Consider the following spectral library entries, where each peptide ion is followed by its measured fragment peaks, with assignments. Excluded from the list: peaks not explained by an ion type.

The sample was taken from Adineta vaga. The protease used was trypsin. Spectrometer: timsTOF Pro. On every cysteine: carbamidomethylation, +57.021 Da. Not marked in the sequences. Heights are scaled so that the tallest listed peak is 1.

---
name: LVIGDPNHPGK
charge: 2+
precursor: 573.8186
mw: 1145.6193
mz: [213.160,286.141,301.188,349.163,420.236,438.247,498.293,552.289,632.316,649.342,764.369,818.453,821.391,846.449,934.475,1033.543]
RelativeIntensity: [0.023,0.030,0.108,0.085,0.031,0.053,0.019,0.025,0.057,0.781,0.146,0.034,0.833,0.045,1.000,0.101]
ann: ["b2","internal IGD","y3","internal PNH","y4-H2O","y4","b5","y5","y6-NH3","y6","y7","a8","y8","b8","y9","y10"]
Conf.: 0.99

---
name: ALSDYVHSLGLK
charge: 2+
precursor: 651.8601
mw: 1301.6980
mz: [317.219,366.131,387.189,430.304,517.336,522.258,550.252,636.386,649.320,654.395,753.464,758.385,786.379,873.413,916.526,1013.541,1031.555,1043.517,1100.576,1118.587,1156.600,1213.661,1231.672]
RelativeIntensity: [0.056,0.057,0.057,0.063,0.255,0.069,0.050,0.055,0.031,0.611,0.346,0.027,0.060,0.044,0.275,0.032,0.267,0.056,0.104,1.000,0.036,0.029,0.220]
ann: ["y3","internal SDY","b4","y4","y5","b10++","b5","y6-H2O","b6","y6","y7","a7","b7","b8","y8","y9-H2O","y9","b10","y10-H2O","y10","b11","y11-H2O","y11"]
Conf.: 0.99

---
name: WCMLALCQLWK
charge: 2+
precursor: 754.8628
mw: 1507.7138
mz: [319.122,333.190,347.117,478.160,557.308,574.335,591.240,661.827,717.341,734.366,830.424,847.449,918.487,1031.566,1162.605,1508.713]
RelativeIntensity: [0.177,0.118,0.514,0.178,0.195,0.102,0.174,0.112,0.131,0.507,0.092,0.735,1.000,0.466,0.766,0.255]
ann: ["a2","y2","b2","b3","y4-NH3","y4","b4","y10++","y5-NH3","y5","y6-NH3","y6","y7","y8","y9","prec"]
Conf.: 0.99